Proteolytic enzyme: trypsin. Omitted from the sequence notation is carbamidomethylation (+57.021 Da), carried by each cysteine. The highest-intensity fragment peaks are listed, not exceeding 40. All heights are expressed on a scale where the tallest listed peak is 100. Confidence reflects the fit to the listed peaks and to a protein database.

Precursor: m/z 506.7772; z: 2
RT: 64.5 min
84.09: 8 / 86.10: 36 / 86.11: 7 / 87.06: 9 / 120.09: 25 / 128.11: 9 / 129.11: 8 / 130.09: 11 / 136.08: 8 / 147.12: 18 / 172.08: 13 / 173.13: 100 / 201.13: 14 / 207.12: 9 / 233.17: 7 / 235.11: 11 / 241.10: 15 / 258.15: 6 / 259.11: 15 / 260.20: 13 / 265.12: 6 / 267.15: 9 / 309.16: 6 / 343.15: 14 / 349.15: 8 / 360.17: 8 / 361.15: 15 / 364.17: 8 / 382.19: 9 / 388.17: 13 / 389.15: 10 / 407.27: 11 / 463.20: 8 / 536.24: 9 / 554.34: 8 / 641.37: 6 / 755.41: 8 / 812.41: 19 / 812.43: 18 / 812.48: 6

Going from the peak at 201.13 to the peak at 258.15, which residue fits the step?
The separation is 57.02, consistent with glycine (G) at residue mass 57.02.

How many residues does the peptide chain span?
The peptide is 9 residues long.

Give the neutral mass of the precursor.
That works out to 1011.540 Da: (m/z − 1.00728) × 2.

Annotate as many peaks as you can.
260.20 y2, 407.27 y3, 554.34 y4, 641.37 y5, 755.41 y6, 812.43 y7, 201.13 b2, 258.15 b3, 129.11 y1-18, 173.13 a2, 241.10 internal-GNS-18, 259.11 internal-GNS, 349.15 internal-NSF

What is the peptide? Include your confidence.
SLGNSFFIK (99%)

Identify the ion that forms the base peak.
The ion observed at m/z 173.13 is a2. It represents the first 2 residues (SL), charge 1+, minus CO.